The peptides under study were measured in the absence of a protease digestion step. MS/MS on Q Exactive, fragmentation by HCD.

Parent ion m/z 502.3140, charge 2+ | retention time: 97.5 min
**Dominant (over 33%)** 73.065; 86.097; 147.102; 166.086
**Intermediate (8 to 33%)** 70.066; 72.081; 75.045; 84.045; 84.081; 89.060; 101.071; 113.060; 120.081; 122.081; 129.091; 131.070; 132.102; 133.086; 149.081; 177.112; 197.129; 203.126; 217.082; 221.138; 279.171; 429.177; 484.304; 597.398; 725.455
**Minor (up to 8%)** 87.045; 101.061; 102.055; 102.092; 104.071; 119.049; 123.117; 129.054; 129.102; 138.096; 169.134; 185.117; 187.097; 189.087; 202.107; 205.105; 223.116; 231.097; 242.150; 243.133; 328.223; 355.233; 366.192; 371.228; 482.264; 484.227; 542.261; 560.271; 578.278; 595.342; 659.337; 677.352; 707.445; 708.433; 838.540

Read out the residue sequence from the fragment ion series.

Precursor m/z 502.3140, charge 2+, neutral mass 1002.613 Da.

b series, reading in from the N-terminus, initial value a proton (1.007):
b ion 371.228: +370.221 = an unread stretch
b ion 597.398: +226.170 = perhaps L/I + L/I
b ion 725.455: +128.057 = Q
b ion 838.540: +113.085 = L/I
From the last b ion up to MH+ less water: 147.07 = F

Partial sequence: (370.221 Da)(226.170 Da)QLF. L is written for L/I.

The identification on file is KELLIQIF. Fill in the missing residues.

KEL accounts for the 370.221 gap (calc. 370.222).
LI accounts for the 226.170 gap (calc. 226.168).
Whole peptide: calculated 1002.611 Da, measured 1002.613.

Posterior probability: 0.99
Peak assignments: 166.09 is y1, 279.17 is y2, 371.23 is b3, 597.40 is b5, 725.46 is b6, 838.54 is b7, 707.45 is b6-H2O, 708.43 is b6-NH3, 355.23 is internal-LIQ, 84.05 is Imm-E-H2O, 84.08 is Imm-K-NH3, 86.10 is Imm-L/I, 101.07 is Imm-Q, 102.06 is Imm-E, 120.08 is Imm-F